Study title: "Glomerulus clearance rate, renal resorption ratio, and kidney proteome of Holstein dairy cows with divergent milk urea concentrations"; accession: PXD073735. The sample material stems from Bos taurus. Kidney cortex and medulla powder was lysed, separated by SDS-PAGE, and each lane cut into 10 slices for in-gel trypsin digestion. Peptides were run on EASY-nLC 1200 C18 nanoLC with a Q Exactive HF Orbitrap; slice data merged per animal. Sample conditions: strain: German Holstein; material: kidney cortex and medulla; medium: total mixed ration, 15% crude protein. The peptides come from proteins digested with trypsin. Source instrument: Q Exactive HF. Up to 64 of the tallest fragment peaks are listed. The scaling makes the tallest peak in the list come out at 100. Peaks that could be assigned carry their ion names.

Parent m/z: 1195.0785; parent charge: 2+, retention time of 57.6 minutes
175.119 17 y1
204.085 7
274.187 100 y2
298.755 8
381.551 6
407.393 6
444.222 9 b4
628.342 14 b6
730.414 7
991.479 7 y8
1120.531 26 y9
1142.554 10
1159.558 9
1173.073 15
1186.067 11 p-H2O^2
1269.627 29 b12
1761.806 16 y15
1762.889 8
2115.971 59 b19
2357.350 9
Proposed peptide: GRTEAIPC[Propionamide]VVGDEEVWTSDVR
Probability correct: 90%
PTMs: propionamide on C8
Chemical formula: C101H161N29O36S
Theoretical neutral mass: 2388.1380 Da
Intensity explained: 77%
Backbone bonds with an ion: 6 of 20
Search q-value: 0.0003
From protein: Delta-1-pyrroline-5-carboxylate dehydrogenase, mitochondrial (ALDH4A1, A7YWE4)
Location: 59-79
Taxon: Bos taurus
Measured neutral mass: 2388.142 Da